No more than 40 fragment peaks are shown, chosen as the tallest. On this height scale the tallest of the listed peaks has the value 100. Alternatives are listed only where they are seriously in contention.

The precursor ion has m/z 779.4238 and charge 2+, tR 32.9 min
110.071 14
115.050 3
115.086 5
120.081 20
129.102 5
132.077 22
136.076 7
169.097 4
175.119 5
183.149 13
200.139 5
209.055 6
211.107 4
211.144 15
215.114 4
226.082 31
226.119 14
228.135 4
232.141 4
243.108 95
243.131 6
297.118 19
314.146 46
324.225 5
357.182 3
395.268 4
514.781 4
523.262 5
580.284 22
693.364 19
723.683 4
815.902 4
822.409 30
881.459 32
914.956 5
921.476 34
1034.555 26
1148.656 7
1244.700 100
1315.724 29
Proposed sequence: NQAPILVEIGFGSGR [confident]
Mods: none; Chemical formula: C69H112N20O21; Calculated mass: 1556.8311 Da; Precursor mass error: +1.3 ppm; Explained intensity: 77%; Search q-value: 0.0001; Species: Helicobacter pylori; Precursor neutral mass: 1556.833 Da; Stretches of unproven order: N1-Q2, P4-I5, F11-S13
What each peak is: 120.081 -> imm F; 169.097 -> AP internal; 175.119 -> y1; 183.149 -> PI-CO internal; 211.144 -> PI internal; 215.114 -> a2; 226.082 -> b2-NH3; 232.141 -> y2; 243.108 -> b2; 297.118 -> b3-NH3; 314.146 -> b3; 324.225 -> PIL internal; 395.268 -> APIL internal; 523.262 -> y5; 580.284 -> y6; 693.364 -> y7; 822.409 -> y8; 921.476 -> y9; 1034.555 -> y10; 1244.700 -> y12; 1315.724 -> y13

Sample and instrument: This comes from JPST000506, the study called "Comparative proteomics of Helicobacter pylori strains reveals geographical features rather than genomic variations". Sample conditions: organism: Helicobacter pylori. For digestion, trypsin was used.